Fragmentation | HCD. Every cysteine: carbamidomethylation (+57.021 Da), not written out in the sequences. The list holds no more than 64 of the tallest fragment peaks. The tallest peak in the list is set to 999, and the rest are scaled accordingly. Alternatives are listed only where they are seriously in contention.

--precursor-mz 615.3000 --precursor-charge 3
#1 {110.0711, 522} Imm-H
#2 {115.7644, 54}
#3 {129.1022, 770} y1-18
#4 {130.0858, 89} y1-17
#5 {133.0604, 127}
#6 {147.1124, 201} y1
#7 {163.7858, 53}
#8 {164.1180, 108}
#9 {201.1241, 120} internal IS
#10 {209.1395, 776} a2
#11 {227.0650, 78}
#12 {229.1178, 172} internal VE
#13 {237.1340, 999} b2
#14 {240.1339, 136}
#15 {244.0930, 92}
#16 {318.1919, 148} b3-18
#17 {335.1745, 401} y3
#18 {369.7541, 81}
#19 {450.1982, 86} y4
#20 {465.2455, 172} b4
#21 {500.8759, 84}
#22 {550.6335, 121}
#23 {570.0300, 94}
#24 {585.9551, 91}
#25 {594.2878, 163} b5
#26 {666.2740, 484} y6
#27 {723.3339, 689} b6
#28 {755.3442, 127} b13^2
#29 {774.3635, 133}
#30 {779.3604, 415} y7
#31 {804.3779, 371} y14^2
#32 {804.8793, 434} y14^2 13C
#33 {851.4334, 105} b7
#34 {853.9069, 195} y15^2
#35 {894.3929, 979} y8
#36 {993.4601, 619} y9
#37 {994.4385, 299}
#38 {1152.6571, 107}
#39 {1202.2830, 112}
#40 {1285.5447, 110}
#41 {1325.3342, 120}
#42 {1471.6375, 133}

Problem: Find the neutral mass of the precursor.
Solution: 1842.878 Da [(m/z − 1.00728) × 3].

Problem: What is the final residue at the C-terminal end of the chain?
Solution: Residue: lysine (K).

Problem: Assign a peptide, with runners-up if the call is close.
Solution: HVVEEEKVDISEDGMK - strong

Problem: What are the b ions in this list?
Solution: b2, b4, b5, b6, b7 and b13.

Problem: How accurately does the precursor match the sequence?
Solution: The calculated m/z is 615.2963, so the error is +6.1 ppm.

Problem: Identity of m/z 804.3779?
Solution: m/z 804.3779 corresponds to y14^2, i.e. the last 14 residues (VEEEKVDISEDGMK), charge 2+.

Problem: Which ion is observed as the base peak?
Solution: The m/z 237.1340 peak is b2, meaning the first 2 residues (HV), charge 1+.